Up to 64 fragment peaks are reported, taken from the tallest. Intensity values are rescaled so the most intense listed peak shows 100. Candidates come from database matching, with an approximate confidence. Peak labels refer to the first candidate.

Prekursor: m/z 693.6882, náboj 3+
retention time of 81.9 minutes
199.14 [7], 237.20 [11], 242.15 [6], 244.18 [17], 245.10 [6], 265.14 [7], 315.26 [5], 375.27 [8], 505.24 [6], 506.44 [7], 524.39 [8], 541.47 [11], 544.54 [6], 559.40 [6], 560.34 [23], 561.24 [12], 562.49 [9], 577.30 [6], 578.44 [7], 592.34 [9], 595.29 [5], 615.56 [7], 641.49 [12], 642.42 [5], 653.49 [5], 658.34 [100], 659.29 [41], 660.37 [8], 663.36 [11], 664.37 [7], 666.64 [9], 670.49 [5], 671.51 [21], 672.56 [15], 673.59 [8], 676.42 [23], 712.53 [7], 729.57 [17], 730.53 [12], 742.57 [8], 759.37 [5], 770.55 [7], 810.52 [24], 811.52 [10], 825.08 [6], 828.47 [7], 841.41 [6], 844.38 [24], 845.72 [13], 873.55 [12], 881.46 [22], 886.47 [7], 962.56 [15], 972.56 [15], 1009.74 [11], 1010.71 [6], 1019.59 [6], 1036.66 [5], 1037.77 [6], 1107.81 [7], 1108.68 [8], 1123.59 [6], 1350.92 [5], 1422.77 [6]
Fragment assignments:
375.27: y3
658.34: y6
729.57: y7
844.38: y8
972.56: y10
541.47: b5
759.37: b7
873.55: b8
1036.66: b9
1107.81: b10
1350.92: b13
641.49: y6-NH3
524.39: b5-NH3
670.49: b6-H2O
671.51: b6-NH3
742.57: b7-NH3
1019.59: b9-NH3
199.14: a2
642.42: y6-NH3 isotope
659.29: y6 isotope
Best hit: LLSNLFANYAGADAPADK[Carbamyl]GK
How sure: very likely, 90%
Elemental formula: C92H143N25O30; Precursor mass error: -0.2 ppm; Intensity explained: 44%; Bond coverage: 9 of 19; Observed mass: 2078.043 Da; Stretches of unproven order: L1-L5, F6-A7, G11-A12, P15-D17, K18-K20

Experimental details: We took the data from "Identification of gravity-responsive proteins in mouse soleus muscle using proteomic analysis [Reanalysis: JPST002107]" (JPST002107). Source species: Mus musculus. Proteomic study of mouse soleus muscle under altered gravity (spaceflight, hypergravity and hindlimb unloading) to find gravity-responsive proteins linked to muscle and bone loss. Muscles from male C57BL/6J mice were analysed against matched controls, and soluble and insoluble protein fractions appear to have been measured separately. Proteins were subjected to digestion with trypsin. The instrument was LTQ Orbitrap Elite, and the fragmentation method was CID. Fragment tolerance: 0.5 m/z.